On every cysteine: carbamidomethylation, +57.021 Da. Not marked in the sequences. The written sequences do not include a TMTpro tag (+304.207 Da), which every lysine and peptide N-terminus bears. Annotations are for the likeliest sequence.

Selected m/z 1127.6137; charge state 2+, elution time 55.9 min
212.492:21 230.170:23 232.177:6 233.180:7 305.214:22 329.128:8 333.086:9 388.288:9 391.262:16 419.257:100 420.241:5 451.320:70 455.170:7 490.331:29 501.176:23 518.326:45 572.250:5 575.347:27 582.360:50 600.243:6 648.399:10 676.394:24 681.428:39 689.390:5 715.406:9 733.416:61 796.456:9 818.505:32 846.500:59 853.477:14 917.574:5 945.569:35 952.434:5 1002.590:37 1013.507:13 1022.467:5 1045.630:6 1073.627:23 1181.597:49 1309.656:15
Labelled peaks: y1 (451.320), y2 (582.360), y3 (681.428), y4 (796.456), y5 (853.477), y6 (1013.507), y8 (1181.597), y10 (1309.656), b1 (419.257), b2 (518.326), b3 (575.347), b4 (676.394), b5 (733.416), b6 (846.500), b7 (945.569), b8 (1002.590), b9 (1073.627), b5-18 (715.406), a1 (391.262), a2 (490.331), a4 (648.399), a6 (818.505), a7 (917.574), a9 (1045.630), int(PAC) (329.128), int(CGD) (333.086), int(PACGD) (501.176), int(PACGDV) (600.243), cleaved tag (305.214)
Top hit: NVGTGLVGAPACGDVMK
Conf.: 0.99
Could also be: none found
Mods: only the fixed ones | Calculated monoisotopic mass: 2253.2107 Da | Intensity explained: 90% | Bonds covered: 15 of 16 | Precursor neutral mass: 2253.213 Da | Residues the ladder does not order: P10-A11

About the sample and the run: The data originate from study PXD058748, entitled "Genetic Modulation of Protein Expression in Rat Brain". The sample analysed here came from Rattus norvegicus. Sample conditions: material: whole brain. The proteins underwent trypsin digestion. Spectra were recorded on Orbitrap Fusion using HCD fragmentation.